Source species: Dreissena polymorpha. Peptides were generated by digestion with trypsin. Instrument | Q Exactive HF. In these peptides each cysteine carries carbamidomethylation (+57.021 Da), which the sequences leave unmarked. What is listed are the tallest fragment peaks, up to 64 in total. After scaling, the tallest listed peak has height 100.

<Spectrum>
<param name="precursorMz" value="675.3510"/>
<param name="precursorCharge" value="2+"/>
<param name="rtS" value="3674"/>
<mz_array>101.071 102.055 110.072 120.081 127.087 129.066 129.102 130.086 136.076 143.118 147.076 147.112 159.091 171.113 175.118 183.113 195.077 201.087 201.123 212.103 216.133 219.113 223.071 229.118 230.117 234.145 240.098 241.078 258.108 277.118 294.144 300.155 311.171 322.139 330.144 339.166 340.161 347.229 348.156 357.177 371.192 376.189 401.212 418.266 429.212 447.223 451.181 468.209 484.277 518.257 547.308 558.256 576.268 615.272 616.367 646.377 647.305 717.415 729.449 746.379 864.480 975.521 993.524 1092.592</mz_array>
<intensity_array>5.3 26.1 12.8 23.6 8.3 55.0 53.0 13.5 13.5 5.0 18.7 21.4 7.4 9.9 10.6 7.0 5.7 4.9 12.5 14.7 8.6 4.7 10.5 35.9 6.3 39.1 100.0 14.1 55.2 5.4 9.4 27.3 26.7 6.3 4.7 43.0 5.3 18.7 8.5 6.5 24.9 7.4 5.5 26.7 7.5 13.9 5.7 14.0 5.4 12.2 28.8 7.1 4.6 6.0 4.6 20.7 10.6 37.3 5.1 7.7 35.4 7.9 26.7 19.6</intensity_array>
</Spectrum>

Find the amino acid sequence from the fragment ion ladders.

The precursor appears at m/z 675.3510 with charge 2+; its neutral mass is 1348.687 Da.

With water plus a proton (19.018) as the starting point, the y ladder from the C-terminus reads:
y1 147.112: +128.094 = K
y2 234.145: +87.033 = S
y3 347.229: +113.084 = L/I
y4 418.266: +71.037 = A
y5 547.308: +129.042 = E
y6 646.377: +99.069 = V
y7 717.415: +71.038 = A
y8 864.480: +147.065 = F
y9 993.524: +129.044 = E
y10 1092.592: +99.068 = V
MH+ exceeds the last y ion by 257.10, corresponding to a gap, perhaps A + W, or C(+57.02) + P, or E + Q

b series | from N-terminus | start H+ (1.007):
b2 258.108: +257.101 = a gap, perhaps A + W, or C(+57.02) + P, or E + Q
b3 357.177: +99.069 = V

What the steps support is [257.101]VEFAVEALSK; they leave the rest open. Mass does not tell L from I, so L stands for either.

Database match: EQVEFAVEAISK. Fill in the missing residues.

EQ weighs 257.101, for the gap of 257.101.
Its calculated mass is 1348.687 Da, and the precursor gives 1348.687.

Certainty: 0.99
Matched peaks: b_2-H2O (240.10); b_2 (258.11); y_1-H2O (129.10); b_3-H2O (339.17); y_2 (234.15); y_7 (717.42); internal-VE (229.12); y_8 (864.48); y_5 (547.31); internal-AVE (300.16); y_4 (418.27); y_9 (993.52); a_1 (102.06); internal-AVEA (371.19); imm F (120.08); y_1 (147.11); y_6 (646.38); y_10 (1092.59); y_3 (347.23); b_2-NH3 (241.08); b_4-H2O (468.21); internal-VEFA (447.22); y_1-NH3 (130.09); internal-IS (201.12); internal-AV (171.11); y_2-H2O (216.13); internal-EFA (348.16); y_9-H2O (975.52); internal-VEF (376.19); internal-IS-H2O (183.11); b_3 (357.18); a_2 (230.12); b_5-H2O (615.27); internal-EF (277.12); imm Q (101.07); internal-AV-CO (143.12); internal-EA (201.09); internal-FA (219.11); internal-EFA-H2O (330.14)